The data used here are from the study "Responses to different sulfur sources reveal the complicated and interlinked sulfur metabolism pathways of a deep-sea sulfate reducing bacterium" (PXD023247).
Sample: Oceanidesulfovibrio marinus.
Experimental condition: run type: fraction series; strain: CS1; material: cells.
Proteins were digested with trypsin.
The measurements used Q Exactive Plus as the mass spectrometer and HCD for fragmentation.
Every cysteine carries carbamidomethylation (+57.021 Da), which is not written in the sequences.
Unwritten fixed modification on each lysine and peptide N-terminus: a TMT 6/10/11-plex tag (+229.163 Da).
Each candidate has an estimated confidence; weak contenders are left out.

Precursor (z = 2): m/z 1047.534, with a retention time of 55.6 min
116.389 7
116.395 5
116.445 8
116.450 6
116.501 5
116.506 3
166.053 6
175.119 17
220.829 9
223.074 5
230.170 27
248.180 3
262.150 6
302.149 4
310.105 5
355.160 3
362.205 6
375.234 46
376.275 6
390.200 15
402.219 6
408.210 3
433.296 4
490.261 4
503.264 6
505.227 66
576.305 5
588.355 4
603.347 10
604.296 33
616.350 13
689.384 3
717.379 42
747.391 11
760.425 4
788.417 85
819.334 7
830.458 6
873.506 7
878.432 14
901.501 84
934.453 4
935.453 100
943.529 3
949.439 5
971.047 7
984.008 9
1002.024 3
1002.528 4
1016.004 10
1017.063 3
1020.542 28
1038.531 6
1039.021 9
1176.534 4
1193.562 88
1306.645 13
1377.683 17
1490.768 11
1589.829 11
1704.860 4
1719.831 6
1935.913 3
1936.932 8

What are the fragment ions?
y1 +R at 175.119; y2 +S at 262.150; y3 +L at 375.234; y4 +D at 490.261; y5 +L at 603.347; y8 +GCE at 949.439; y10 +PF at 1193.562; y11 +I at 1306.645; y12 +A at 1377.683; y13 +L at 1490.768; y14 +V at 1589.829; y15 +D at 1704.860; b1 +C at 390.200; b2 +D at 505.227; b3 +V at 604.296; b4 +L at 717.379; b5 +A at 788.417; b6 +I at 901.501; b13 at 1719.831; y10-NH3 at 1176.534; a1 at 362.205; a3 at 576.305; a4 at 689.384; a5 at 760.425; a6 at 873.506; precursor-H2O++ at 1038.531; precursor-NH3++ at 1039.021; internal-PFG at 302.149; cleaved tag at 230.170

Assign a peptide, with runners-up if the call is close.
CDVLAIPFGCELDLSR
How sure: near certain

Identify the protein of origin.
UspA domain-containing protein (E8L03_05915, A0ABX6ND23), residues 154 to 169 (not unique: other genes encoding it, 1).

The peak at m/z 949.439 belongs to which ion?
Peak at m/z 949.439, assigned y8: the last 8 residues (GCELDLSR), charge 1+.

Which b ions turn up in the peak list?
b1, b2, b3, b4, b5, b6 and b13.

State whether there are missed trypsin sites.
Zero.